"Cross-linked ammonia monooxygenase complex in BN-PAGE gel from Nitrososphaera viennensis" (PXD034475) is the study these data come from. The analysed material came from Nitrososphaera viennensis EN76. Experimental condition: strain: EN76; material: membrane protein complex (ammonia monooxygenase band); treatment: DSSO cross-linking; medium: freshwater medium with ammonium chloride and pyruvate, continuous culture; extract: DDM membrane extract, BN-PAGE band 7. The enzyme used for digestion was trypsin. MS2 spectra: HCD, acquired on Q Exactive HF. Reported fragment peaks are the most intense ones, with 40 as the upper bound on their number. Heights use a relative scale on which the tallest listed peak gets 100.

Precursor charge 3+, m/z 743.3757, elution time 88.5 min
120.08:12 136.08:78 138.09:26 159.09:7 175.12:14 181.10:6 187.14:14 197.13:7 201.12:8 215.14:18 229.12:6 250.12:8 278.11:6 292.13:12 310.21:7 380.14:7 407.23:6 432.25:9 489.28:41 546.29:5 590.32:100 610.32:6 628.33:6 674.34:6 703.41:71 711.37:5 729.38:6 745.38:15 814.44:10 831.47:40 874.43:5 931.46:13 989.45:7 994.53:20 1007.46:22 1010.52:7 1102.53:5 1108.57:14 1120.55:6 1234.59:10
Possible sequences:
1) LTIDGQTYDINYQITGGSLR (99%)
Modified residues: none
Explained intensity: 85%
Bonds covered: 12 of 19
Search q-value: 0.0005
Observed mass: 2227.105 Da
Order taken from the database: L1-T2, I3-Q6, Y8-D9, G17-L19
Fragment annotation: 136.08 = imm. Y, 175.12 = y1, 187.14 = a2, 197.13 = b2-H2O, 201.12 = internal-SL, 215.14 = b2, 229.12 = internal-ID, 250.12 = internal-NY-CO, 278.11 = internal-NY, 292.13 = internal-YQ, 310.21 = b3-H2O, 380.14 = internal-TYD, 407.23 = y8-H2O++, 432.25 = y4, 489.28 = y5, 590.32 = y6, 610.32 = b6-H2O, 628.33 = b6, 703.41 = y7, 711.37 = b7-H2O, 729.38 = b7, 814.44 = y8-NH3, 831.47 = y8, 874.43 = b8-H2O, 989.45 = b9-H2O, 994.53 = y9, 1007.46 = b9, 1102.53 = b10-H2O, 1108.57 = y10, 1120.55 = b10, 1234.59 = b11